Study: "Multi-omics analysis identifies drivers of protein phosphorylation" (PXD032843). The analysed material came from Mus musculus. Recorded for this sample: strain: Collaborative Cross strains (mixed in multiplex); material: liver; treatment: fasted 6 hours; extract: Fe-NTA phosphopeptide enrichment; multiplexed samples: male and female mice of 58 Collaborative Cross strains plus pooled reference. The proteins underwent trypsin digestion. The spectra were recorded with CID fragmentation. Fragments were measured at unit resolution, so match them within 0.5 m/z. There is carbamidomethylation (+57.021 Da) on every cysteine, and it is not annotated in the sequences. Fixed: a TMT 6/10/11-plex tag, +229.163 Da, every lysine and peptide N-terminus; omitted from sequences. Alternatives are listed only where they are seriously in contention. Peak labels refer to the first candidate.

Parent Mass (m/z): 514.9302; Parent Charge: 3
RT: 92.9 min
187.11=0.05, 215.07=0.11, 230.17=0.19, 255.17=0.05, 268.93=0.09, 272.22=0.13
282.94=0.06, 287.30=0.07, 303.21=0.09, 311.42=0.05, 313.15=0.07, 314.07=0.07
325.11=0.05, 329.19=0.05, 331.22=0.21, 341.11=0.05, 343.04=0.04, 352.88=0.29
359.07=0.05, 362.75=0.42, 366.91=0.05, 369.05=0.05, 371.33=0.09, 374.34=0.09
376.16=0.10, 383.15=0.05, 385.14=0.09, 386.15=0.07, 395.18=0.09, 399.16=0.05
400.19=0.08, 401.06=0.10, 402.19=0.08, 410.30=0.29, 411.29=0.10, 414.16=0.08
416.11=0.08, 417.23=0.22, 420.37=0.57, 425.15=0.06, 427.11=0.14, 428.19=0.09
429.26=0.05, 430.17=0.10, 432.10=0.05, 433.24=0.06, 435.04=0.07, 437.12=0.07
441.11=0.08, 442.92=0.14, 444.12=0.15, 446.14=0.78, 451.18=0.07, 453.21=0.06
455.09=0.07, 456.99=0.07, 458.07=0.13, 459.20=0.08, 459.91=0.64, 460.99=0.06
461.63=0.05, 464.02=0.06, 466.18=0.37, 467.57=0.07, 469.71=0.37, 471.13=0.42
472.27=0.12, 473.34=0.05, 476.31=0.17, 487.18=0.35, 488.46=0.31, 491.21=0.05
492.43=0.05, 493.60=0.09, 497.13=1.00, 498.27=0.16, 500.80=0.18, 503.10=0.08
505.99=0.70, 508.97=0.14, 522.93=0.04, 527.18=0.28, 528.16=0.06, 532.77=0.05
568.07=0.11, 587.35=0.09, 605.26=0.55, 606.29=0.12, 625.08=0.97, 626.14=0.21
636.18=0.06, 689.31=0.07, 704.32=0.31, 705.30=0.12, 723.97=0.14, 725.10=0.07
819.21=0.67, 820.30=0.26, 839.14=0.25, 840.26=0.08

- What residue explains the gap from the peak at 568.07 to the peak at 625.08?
  Taking the difference yields 57.01, in agreement with glycine (G), residue mass 57.02.

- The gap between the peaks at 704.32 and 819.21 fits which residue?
  Between the peaks lies a gap of 114.89, matching aspartate (D), for which the residue mass is 115.03.

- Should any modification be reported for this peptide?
  Yes, it is modified: phosphorylation on S8.

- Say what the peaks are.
  y3 +EPR 401.06, y4 +S(ph) 568.07, y5 +G 625.08, y6^2 +V 362.75, y7 +D 839.14, y7^2 420.37, y8^2 +V 469.71, b1 +I 343.04, b3 +YV 605.26, b4 +V 704.32, b5 +D 819.21, b5^2 410.30, b6^2 +V 459.91, b7^2 +G 488.46, b9-H3PO4^2 587.35, precursor-H2O^3 508.97, b3 M+1 606.29, b4 M+1 705.30, b5 M+1 820.30

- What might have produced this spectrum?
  {"IYVVDVGS(ph)EPR": "secure"}

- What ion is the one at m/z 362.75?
  m/z 362.75 is assigned as y6^2, that is, the last 6 residues (VGSEPR), charge 2+.

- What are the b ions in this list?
  b1, b3, b4, b5, b6 and b7.